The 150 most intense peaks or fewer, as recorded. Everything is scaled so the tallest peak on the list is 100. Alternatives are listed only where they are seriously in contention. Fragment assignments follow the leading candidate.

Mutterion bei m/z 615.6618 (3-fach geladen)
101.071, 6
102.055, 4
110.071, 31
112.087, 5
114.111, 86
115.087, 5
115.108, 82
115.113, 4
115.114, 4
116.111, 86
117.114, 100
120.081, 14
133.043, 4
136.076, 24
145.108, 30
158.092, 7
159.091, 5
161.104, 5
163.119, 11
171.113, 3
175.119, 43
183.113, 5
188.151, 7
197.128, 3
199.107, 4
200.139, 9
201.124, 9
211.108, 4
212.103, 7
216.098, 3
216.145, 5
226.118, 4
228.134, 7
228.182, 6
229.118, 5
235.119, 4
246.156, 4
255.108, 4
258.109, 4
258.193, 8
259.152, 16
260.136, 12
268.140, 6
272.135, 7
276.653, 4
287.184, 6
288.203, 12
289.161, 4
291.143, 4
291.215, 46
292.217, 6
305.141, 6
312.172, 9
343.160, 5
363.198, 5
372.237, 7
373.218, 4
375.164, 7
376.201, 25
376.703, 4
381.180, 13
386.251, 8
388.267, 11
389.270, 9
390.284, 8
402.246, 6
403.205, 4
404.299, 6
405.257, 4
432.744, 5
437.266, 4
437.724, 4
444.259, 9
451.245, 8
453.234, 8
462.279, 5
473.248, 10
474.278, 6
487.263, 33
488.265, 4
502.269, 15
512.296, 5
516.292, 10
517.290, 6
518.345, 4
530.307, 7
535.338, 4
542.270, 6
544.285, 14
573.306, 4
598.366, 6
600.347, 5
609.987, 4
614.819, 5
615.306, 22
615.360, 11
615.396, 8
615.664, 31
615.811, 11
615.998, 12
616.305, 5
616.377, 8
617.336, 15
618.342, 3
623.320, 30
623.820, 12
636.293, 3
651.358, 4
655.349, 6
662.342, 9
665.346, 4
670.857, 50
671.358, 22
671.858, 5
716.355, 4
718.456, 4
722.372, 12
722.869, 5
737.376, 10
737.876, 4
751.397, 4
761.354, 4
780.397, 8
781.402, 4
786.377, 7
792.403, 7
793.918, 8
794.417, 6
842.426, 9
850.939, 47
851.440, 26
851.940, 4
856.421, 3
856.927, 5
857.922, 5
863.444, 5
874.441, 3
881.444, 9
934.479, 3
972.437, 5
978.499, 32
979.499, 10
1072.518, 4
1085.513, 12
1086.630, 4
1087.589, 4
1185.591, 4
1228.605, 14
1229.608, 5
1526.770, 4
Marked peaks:
175.119: y1 +R
289.161: y2 +N
402.246: y3 +L
516.292: y4 +N
617.336: y5 +T
780.397: y6 +Y
881.444: y7 +T
978.499: y8 +P
623.320: y10^2+ +E(-h2o)R
737.376: y12^2+ +DI
793.918: y13^2+ +L
259.152: b1 +(itraq4)-N
372.237: b2 +L
487.263: b3 +D
600.347: b4 +I
665.346: b10^2+
722.372: b11^2+ +N
158.092: y1-NH3
272.135: y2-NH3
863.444: y7-H2O
1228.605: y10-NH3
670.857: y11-H2O^2+
609.987: p-NH3^3+
615.664: p^3+
453.234: int. LDIE(-h2o)
112.087: imm(R-NH3)
136.076: imm(Y)
145.108: whole tag
114.111: reporter ion
115.108: reporter ion
115.113: reporter ion
115.114: reporter ion
116.111: reporter ion
117.114: reporter ion
488.265: b3 iso1
615.998: p^3+ iso1
618.342: y5 iso1
623.820: y10^2+ iso1
671.358: y11-H2O^2+ iso1
671.858: y11-H2O^2+ iso2
722.869: b11^2+ iso1
737.876: y12^2+ iso1
781.402: y6 iso1
794.417: y13^2+ iso1
979.499: y8 iso1
1229.608: y10-NH3 iso1
Top hit: (itraq4)-NLDIE(-h2o)RPTYTNLNR (confidence 0.85)
Mods: an iTRAQ 4-plex tag on the N-terminus and dehydration on E5
Molecular formula: C77[13C]3H129N24[15N]O25
Monoisotopic mass: 1843.9662 Da
Error: -1.4 ppm
Matched intensity: 53%
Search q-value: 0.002
Residues the ladder does not order: E5-R6

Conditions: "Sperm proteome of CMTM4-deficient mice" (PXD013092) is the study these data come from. The sample was taken from Mus musculus. For digestion, trypsin was used. Spectra from Q Exactive.